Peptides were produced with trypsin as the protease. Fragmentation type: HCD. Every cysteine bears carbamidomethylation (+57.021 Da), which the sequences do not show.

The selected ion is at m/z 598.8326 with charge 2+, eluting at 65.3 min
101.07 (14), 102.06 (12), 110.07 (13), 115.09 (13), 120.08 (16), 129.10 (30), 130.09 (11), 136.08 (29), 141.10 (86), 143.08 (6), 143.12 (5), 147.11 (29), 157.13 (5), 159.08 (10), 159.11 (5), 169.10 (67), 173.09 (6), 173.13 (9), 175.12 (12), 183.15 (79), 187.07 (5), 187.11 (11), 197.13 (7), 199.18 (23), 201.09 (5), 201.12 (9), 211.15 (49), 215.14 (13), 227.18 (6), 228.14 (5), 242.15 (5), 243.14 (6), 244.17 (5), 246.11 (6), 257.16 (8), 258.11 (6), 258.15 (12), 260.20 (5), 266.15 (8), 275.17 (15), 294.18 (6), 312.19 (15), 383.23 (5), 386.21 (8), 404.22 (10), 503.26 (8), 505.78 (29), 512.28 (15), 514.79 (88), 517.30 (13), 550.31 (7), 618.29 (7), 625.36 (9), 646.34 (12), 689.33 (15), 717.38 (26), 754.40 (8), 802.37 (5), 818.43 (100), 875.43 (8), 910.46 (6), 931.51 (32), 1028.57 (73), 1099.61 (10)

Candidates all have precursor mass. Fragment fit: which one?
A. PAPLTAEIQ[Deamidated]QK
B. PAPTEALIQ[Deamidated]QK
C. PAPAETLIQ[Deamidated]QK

A - PAPLTAEIQ[Deamidated]QK. Compare the matched b and y ions: 14 for A, 11 for B and 11 for C.

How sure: 99%
Fragment assignments: 818.43: y7 | 514.79: y9++ | 141.10: a2 | 183.15: int(PL-CO) | 1028.57: y9 | 169.10: b2 | 211.15: int(PL) | 931.51: y8 | 129.10: y1-H2O | 505.78: y9-H2O++ | 147.11: y1 | 717.38: y6 | 275.17: y2 | 512.28: int(PLTAE) | 312.19: int(PLT) | 101.07: imm(Q) | 517.30: y4 | 215.14: int(LT) | 102.06: imm(E) | 258.15: y2-NH3 | 646.34: y5 | 130.09: y1-NH3 | 1099.61: y10 | 404.22: y3 | 625.36: int(PLTAEI) | 266.15: b3 | 386.21: y3-H2O | 257.16: y2-H2O | 550.31: y10++ | 197.13: int(LT-H2O) | 173.09: int(TA) | 294.18: int(PLT-H2O) | 258.11: int(Q[Deamidated]Q) | 243.14: int(EI) | 383.23: int(APLT) | 201.09: int(AE)